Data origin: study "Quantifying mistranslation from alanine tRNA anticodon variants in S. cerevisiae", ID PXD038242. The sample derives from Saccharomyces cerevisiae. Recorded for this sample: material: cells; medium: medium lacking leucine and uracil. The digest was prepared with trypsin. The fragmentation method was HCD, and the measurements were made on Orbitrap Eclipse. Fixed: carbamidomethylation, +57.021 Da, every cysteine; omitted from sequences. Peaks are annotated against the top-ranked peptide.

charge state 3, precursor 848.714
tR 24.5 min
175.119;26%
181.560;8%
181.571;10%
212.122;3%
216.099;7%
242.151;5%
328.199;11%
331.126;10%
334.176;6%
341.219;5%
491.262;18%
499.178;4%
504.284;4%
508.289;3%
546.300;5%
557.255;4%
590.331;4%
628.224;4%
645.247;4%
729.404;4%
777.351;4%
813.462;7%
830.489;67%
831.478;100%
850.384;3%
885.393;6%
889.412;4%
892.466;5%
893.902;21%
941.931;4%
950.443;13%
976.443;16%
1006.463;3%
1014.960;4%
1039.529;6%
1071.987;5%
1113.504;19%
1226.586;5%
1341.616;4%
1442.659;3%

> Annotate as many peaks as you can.
- 175.119: y1
- 546.300: y4
- 889.412: y7
- 976.443: y8
- 1113.504: y9
- 557.255: y9(2+)
- 1226.586: y10
- 1341.616: y11
- 1442.659: y12
- 850.384: y14(2+)
- 893.902: y15(2+)
- 950.443: y16(2+)
- 1014.960: y17(2+)
- 1071.987: y18(2+)
- 216.099: b2
- 331.126: b3
- 645.247: b6
- 328.199: y2-NH3
- 777.351: y13-NH3(2+)
- 941.931: y16-NH3(2+)
- 499.178: b5-NH3
- 628.224: b6-NH3

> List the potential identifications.
TNDANEISEQTDIHSNNDNSK(+42.01)R [99%]

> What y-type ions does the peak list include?
y1, y4, y7, y8, y9, y10, y11, y12, y14, y15, y16, y17 and y18.

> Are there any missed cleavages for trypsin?
No missed cleavages.

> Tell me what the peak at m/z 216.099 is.
What appears at m/z 216.099 is b2, namely the first 2 residues (TN), charge 1+.

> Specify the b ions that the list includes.
b2, b3 and b6.